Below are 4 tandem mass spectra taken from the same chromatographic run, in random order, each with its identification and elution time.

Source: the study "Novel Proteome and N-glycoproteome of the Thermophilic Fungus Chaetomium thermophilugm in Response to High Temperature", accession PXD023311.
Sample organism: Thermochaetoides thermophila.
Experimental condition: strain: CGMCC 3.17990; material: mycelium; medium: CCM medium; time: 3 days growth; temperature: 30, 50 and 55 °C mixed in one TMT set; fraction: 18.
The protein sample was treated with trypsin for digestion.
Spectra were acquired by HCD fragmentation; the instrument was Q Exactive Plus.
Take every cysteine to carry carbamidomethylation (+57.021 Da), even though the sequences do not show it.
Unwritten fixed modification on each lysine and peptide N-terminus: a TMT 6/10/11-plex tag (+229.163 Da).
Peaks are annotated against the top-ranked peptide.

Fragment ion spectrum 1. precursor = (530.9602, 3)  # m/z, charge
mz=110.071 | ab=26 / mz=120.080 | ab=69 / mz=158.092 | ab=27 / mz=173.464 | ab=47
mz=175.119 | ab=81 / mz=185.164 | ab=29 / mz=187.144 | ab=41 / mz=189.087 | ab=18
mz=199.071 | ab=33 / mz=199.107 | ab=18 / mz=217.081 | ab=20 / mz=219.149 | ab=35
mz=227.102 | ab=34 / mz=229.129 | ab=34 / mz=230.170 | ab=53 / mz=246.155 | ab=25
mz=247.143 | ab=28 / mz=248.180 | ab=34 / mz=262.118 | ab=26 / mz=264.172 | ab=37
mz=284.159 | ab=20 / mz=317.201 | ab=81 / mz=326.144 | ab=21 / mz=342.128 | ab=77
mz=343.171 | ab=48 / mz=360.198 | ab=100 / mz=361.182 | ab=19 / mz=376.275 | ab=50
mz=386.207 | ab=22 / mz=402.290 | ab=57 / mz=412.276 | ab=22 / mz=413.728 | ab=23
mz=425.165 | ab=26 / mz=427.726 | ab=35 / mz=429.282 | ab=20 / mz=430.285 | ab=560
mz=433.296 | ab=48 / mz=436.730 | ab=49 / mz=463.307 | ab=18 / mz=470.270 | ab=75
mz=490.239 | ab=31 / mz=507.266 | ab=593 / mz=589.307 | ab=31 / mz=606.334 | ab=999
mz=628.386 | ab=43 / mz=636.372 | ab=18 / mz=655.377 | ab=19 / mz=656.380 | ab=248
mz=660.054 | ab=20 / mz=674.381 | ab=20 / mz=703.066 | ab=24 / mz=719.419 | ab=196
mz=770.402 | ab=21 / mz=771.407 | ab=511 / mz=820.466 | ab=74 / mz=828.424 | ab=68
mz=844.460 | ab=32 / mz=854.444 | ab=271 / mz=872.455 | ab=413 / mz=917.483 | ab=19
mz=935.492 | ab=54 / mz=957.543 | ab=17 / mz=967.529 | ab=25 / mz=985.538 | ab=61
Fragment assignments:
  175.119 y1 +R
  246.155 y2 +A
  360.198 y3 +N
  507.266 y4 +F
  606.334 y5 +V
  719.419 y6 +I
  820.466 y7 +T
  935.492 y8 +D
  317.201 b1 +S
  430.285 b2 +L
  656.380 b4 +PE
  771.407 b5 +D
  872.455 b6 +T
  985.538 b7 +I
  158.092 y1-NH3
  229.129 y2-NH3
  343.171 y3-NH3
  490.239 y4-NH3
  589.307 y5-NH3
  917.483 y8-H2O
  412.276 b2-H2O
  854.444 b6-H2O
  967.529 b7-H2O
  402.290 a2
  628.386 a4
  844.460 a6
  957.543 a7
  189.087 int. DT-CO
  199.071 int. DT-H2O
  199.107 int. PE-CO
  217.081 int. DT
  219.149 int. VF-CO
  227.102 int. PE
  247.143 int. VF
  262.118 int. FN
  342.128 int. PED
  120.080 immonium F
  230.170 whole tag
Putative peptide: SLPEDTIVFNAR
Certainty: very high, 99%
Recorded at 24.6 min

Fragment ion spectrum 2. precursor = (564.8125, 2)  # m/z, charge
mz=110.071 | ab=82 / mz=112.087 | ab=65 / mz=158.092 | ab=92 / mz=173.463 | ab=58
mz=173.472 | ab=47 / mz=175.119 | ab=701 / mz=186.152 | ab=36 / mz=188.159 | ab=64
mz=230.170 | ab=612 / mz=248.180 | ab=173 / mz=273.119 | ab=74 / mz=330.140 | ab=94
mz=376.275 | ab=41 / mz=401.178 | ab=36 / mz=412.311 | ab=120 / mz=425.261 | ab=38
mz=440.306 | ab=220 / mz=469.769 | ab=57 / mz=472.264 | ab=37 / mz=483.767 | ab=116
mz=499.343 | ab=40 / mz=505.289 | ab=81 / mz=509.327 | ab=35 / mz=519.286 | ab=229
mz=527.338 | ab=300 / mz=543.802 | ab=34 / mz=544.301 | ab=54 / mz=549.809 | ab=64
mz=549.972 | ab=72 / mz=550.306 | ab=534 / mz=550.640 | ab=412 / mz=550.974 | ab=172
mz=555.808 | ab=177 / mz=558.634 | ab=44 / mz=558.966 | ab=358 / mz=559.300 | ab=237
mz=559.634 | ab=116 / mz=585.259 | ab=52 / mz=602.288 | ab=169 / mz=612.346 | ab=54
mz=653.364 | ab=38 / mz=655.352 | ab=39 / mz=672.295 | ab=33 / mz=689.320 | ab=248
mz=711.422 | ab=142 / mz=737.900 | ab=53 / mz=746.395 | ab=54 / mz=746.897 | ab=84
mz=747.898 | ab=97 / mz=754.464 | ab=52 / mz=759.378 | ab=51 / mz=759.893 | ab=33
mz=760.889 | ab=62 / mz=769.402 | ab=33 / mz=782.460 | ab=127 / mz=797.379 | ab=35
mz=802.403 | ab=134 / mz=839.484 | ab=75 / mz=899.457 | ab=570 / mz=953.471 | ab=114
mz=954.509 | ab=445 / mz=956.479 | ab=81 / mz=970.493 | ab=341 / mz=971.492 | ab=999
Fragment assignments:
  175.119 y1 +R
  602.288 y6
  689.320 y7 +S
  802.403 y8 +I
  440.306 b2 +PI
  527.338 b3 +S
  711.422 b5 +PS
  782.460 b6 +A
  839.484 b7 +G
  954.509 b8 +D
  158.092 y1-NH3
  273.119 y2-NH3
  330.140 y3-NH3
  401.178 y4-NH3
  585.259 y6-NH3
  672.295 y7-NH3
  509.327 b3-H2O
  412.311 a2
  499.343 a3
  754.464 a6
  555.808 precursor-H2O++
  112.087 immonium R-NH3
  230.170 whole tag
Putative peptide: PISPSAGDR
Certainty: very high, 99%
Recorded at 10.8 min

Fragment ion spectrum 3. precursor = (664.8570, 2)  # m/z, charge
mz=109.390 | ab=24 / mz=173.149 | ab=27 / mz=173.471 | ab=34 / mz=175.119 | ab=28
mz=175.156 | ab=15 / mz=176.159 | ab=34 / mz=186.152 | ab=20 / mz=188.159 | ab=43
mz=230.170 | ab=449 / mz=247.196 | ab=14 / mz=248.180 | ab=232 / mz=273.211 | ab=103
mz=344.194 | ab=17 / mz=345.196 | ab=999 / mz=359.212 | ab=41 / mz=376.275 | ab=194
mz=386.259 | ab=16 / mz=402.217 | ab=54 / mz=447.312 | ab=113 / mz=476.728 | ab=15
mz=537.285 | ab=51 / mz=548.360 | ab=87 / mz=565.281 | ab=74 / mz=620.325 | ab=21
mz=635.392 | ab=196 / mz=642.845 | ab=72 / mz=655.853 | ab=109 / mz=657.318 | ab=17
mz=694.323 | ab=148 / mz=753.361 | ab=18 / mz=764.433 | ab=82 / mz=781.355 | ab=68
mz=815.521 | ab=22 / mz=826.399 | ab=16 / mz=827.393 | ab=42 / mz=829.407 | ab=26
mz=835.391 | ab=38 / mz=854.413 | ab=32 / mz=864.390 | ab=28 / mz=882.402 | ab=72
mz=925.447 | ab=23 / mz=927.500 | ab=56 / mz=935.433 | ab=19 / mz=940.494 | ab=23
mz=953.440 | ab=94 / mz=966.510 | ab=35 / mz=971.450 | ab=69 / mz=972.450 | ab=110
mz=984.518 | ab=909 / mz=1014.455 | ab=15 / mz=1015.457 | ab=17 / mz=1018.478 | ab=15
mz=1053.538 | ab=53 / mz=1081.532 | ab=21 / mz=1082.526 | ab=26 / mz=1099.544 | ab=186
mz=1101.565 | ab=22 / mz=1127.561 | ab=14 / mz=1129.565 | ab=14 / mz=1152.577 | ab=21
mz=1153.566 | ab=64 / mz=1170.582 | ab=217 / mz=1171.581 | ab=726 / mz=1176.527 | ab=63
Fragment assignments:
  376.275 y1 +K
  447.312 y2 +A
  548.360 y3 +T
  635.392 y4 +S
  764.433 y5 +E
  927.500 y6 +Y
  984.518 y7 +G
  345.196 b1 +N[Deamidated]
  402.217 b2 +G
  565.281 b3 +Y
  694.323 b4 +E
  781.355 b5 +S
  882.402 b6 +T
  953.440 b7 +A
  966.510 y7-H2O
  864.390 b6-H2O
  935.433 b7-H2O
  537.285 a3
  753.361 a5
  854.413 a6
  925.447 a7
  655.853 precursor-H2O++
  230.170 whole tag
Putative peptide: N[Deamidated]GYESTAK
Certainty: very high, 99%
Recorded at 11.0 min

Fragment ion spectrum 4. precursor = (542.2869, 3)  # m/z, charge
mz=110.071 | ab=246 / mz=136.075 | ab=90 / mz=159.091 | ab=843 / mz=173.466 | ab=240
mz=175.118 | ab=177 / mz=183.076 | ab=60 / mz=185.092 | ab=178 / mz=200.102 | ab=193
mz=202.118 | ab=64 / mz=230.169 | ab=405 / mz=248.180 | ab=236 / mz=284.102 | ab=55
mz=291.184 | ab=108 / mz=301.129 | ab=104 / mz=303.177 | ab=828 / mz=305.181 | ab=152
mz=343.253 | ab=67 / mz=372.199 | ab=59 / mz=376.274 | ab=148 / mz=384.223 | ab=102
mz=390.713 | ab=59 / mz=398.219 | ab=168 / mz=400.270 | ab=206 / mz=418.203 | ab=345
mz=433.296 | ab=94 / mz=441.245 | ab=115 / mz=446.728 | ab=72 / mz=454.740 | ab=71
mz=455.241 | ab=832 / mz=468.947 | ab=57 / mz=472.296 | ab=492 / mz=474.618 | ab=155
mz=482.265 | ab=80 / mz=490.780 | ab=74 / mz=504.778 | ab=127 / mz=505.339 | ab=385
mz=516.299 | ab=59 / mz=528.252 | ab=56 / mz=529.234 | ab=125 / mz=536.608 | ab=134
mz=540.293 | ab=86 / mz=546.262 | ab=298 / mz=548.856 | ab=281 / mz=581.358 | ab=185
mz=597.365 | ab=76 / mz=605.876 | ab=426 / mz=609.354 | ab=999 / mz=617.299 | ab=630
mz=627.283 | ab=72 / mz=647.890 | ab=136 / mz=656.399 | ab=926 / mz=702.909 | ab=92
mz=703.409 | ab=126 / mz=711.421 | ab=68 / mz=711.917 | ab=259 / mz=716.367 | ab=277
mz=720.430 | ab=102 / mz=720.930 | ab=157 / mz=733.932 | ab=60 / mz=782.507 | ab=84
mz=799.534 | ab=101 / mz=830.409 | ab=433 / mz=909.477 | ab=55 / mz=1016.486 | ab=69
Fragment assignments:
  175.118 y1 +R
  303.177 y3 +AG
  418.203 y4 +N[Deamidated]
  546.262 y5 +Q
  617.299 y6 +A
  716.367 y7 +V
  830.409 y8 +N
  1016.486 y9 +W
  343.253 b1 +I
  472.296 b2 +E
  609.354 b3 +H
  305.181 b3++
  398.219 b4++ +W
  909.477 b5 +N
  455.241 b5++
  504.778 b6++ +V
  540.293 b7++ +A
  529.234 y5-NH3
  446.728 b5-NH3++
  581.358 a3
  536.608 precursor-NH3+++
  200.102 int. AQ
  301.129 int. WN
  110.071 immonium H
  159.091 immonium W
  230.169 whole tag
Putative peptide: IEHWNVAQN[Deamidated]AGR
Certainty: high, 90%
Recorded at 16.4 min